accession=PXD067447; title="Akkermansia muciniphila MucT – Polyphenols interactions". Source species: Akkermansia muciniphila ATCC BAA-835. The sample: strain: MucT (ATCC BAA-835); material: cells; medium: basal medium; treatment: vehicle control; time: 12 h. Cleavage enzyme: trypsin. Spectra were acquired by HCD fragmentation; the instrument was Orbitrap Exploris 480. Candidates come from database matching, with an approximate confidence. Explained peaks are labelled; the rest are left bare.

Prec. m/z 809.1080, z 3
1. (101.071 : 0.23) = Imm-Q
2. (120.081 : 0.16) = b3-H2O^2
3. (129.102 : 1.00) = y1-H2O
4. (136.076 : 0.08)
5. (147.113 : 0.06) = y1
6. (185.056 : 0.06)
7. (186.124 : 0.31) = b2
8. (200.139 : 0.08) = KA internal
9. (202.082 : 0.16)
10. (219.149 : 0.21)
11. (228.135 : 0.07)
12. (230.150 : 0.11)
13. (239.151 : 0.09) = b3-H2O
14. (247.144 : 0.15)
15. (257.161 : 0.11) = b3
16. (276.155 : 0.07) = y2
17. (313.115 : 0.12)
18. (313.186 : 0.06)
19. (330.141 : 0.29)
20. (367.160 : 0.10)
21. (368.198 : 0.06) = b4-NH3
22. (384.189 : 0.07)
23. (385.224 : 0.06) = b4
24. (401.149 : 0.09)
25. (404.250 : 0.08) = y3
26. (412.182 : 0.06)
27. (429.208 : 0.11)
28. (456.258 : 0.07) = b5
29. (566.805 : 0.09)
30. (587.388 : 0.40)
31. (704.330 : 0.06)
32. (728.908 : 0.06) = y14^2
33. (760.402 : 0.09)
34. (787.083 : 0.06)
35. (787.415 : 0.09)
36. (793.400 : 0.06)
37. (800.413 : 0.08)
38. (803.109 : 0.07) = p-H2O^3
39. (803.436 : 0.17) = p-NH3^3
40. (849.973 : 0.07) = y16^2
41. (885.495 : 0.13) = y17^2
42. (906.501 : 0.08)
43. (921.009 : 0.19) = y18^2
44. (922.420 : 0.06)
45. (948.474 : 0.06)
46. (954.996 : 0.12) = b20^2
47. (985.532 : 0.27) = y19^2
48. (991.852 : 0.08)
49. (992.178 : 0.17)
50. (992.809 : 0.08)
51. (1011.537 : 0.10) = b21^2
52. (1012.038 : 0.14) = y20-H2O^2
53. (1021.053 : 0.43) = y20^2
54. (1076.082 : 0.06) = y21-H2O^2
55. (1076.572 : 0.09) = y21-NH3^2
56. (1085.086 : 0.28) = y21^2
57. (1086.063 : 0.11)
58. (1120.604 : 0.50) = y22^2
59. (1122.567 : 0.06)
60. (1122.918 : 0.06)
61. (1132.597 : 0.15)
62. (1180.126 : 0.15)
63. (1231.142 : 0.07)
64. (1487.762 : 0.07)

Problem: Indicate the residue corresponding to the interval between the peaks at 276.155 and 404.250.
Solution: The gap comes to 128.095. The residue that fits is lysine (K), residue mass 128.095.

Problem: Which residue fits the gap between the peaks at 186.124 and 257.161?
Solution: The observed gap, 71.037, agrees with the residue mass of alanine (A), 71.037.

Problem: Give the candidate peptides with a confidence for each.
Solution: GKAQAEAALEAARAEAEGLALKEK, probability 99%

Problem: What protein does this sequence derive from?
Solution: Band 7 protein (Amuc_1175, B2URB5), residues 280 to 303.

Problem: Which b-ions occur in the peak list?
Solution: b2, b3, b4, b5, b20 and b21.

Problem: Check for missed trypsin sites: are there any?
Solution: 3 missed, following K2, R13 and K22.

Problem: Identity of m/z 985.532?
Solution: The annotation at m/z 985.532 is y19^2, which stands for the last 19 residues (EAALEAARAEAEGLALKEK), charge 2+.